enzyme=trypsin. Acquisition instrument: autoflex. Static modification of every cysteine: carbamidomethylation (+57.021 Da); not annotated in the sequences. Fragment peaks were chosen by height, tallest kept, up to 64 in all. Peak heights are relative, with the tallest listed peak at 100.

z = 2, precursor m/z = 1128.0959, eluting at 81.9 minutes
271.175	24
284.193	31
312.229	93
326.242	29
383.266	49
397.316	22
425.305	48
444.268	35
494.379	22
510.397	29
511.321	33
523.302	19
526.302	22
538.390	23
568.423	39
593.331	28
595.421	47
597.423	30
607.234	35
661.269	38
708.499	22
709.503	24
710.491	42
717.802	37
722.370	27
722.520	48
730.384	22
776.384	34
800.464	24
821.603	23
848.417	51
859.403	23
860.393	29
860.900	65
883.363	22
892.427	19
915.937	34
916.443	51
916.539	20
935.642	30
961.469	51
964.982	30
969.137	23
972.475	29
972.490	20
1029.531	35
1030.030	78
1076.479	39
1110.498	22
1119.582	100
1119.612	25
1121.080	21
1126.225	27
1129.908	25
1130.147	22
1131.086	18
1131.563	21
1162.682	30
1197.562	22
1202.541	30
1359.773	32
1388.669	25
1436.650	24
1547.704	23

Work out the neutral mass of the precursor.
Using (m/z − 1.00728) × 2, the mass is 2254.177 Da.

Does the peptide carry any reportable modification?
Modifications to report: none.

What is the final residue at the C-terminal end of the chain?
R, that is, arginine.

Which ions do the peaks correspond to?
593.331 [y5], 961.469 [y8 +ACH], 1076.479 [y9 +D], 717.802 [y12++ +NED], 1547.704 [y13 +L], 859.403 [y15++ +GL], 915.937 [y16++ +L], 972.490 [y17++ +L], 312.229 [b3 +VVL], 425.305 [b4 +L], 538.390 [b5 +L], 595.421 [b6 +G], 708.499 [b7 +L], 935.642 [b9 +LN], 271.175 [y2-NH3], 1162.682 [b11-NH3], 397.316 [a4], 510.397 [a5], 1119.582 [parent-NH3++], 326.242 [internal-VLL], 916.443 [y16++ 13C]

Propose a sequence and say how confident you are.
VVLLLGLLNEDDACHASFLR
Match confidence: firm, 99%

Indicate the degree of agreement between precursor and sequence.
That is an error of -0.3 ppm, since the calculated m/z is 1128.0963.

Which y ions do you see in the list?
y5, y8, y9, y12, y13, y15, y16 and y17.

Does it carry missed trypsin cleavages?
There are none.